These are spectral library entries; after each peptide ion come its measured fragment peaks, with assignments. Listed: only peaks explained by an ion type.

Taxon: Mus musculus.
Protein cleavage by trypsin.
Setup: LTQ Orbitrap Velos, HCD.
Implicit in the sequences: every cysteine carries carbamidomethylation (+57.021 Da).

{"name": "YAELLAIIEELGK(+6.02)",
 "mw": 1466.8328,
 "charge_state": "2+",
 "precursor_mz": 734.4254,
 "mass_to_charge": [135.1226,136.0757,207.1133,210.1541,215.1399,235.1079,243.1343,314.1711,323.2378,364.1507,372.1763,427.2553,452.2836,477.2349,581.3206,694.4077,807.4883,878.5277,991.6061],
 "RelativeIntensity": [10,100,75,12,14,84,39,15,31,66,11,25,25,14,34,28,27,49,35],
 "assignment": ["y1-H2O","imm(Y)","a2","y2","internal-EL-CO","b2","internal-EL","internal-AEL","y3","b3","internal-IEE","internal-AELL","y4","b4","y5","y6","y7","y8","y9"]}
Posterior probability: 99%

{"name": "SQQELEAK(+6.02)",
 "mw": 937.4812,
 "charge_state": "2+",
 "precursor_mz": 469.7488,
 "mass_to_charge": [101.0715,135.1228,136.1068,153.1329,216.0981,224.1705,335.2014,466.2955,595.3403,705.3868,706.3765,723.4027,834.4325],
 "RelativeIntensity": [24,62,30,49,68,100,27,39,32,14,60,47,24],
 "assignment": ["imm(Q)","y1-H2O","y1-NH3","y1","b2","y2","y3-H2O","y4","y5","y6-H2O","y6-NH3","y6","y7-NH3"]}
Posterior probability: 99%